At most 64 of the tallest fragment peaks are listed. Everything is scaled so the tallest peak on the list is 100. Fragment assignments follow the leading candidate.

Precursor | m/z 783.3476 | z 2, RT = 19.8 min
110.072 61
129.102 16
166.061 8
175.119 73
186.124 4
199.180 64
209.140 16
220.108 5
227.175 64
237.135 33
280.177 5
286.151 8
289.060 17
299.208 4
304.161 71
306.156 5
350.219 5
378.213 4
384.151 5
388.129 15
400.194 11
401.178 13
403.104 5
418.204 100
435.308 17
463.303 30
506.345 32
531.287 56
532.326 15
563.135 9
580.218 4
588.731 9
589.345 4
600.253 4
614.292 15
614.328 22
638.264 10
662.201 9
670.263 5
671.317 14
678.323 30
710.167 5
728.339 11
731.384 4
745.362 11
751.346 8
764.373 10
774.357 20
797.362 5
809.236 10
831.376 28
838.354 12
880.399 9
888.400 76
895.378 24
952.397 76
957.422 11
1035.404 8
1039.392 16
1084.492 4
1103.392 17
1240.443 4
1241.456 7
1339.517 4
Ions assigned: 175.119 -> y1 +R, 304.161 -> y2 +E, 418.204 -> y3 +N, 531.287 -> y4 +L, 678.323 -> y5 +M(ox), 838.354 -> y6 +C(cam), 895.378 -> y7 +G, 952.397 -> y8 +G, 1103.392 -> y9 +C(triox), 1240.443 -> y10 +H, 1339.517 -> y11 +V, 670.263 -> y11^2, 227.175 -> b2 +LI, 463.303 -> b4 +VH, 614.292 -> b5 +C(triox), 671.317 -> b6 +G, 728.339 -> b7 +G, 1035.404 -> b9 +C(cam)M(ox), 286.151 -> y2-H2O, 400.194 -> y3-H2O, 401.178 -> y3-NH3, 614.328 -> y5-CH4SO, 774.357 -> y6-CH4SO, 831.376 -> y7-CH4SO, 888.400 -> y8-CH4SO, 1039.392 -> y9-CH4SO, 638.264 -> y11-CH4SO^2, 1084.492 -> b10-CH4SO, 199.180 -> a2, 435.308 -> a4, 751.346 -> prec-CH4SO^2, 209.140 -> internal-VH-CO, 237.135 -> internal-VH, 289.060 -> internal-HC(triox), 350.219 -> internal-IVH, 388.129 -> internal-VHC(triox), 403.104 -> internal-HC(triox)GG, 110.072 -> immonium H
Likeliest peptide: LIVHC(triox)GGC(cam)M(ox)LNER, probability 90%
Calculated monoisotopic mass: 1564.6796 Da | Error: +0.7 ppm | Intensity explained: 83% | Bond coverage: 11 of 12 | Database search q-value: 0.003 | Protein match: Small GTP-binding protein (Cthe_0042, A3DBF4) | Protein's organism: Acetivibrio thermocellus | Measured neutral mass: 1564.681 Da

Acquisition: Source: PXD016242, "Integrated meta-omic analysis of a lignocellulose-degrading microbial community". Digest: trypsin. The peptide ions were fragmented by HCD; the mass spectrometer was Q Exactive.